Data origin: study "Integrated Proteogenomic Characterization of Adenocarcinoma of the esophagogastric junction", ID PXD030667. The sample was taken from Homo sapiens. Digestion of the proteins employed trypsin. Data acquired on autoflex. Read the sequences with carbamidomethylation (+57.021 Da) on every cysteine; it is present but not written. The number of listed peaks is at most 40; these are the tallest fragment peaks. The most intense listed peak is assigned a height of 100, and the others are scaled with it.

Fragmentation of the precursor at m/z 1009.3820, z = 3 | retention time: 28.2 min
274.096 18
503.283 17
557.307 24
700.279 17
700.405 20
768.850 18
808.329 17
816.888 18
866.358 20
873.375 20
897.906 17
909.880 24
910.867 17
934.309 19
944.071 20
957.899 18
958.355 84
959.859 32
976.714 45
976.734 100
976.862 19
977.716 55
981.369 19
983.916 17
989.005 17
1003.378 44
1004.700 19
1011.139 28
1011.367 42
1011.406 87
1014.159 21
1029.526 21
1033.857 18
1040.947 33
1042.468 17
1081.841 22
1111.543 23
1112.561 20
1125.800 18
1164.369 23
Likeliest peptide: KDEETEES(+79.97)EYDS(+79.97)EHENSEPVTNIR
Est. probability: 0.20
Alternatives: KDEET(+79.97)EESEYDS(+79.97)EHENSEPVTNIR - 0.10; KDEETEESEY(+79.97)DS(+79.97)EHENSEPVTNIR - 0.10; KDEET(+79.97)EES(+79.97)EYDSEHENSEPVTNIR - 0.05
Same sequence; the site is what is uncertain.
What each peak is, taking the likeliest candidate:
m/z 976.734: p-H3PO4^3+
m/z 1003.378: p-H2O^3+
m/z 1164.369: b18^2+
m/z 1029.526: y9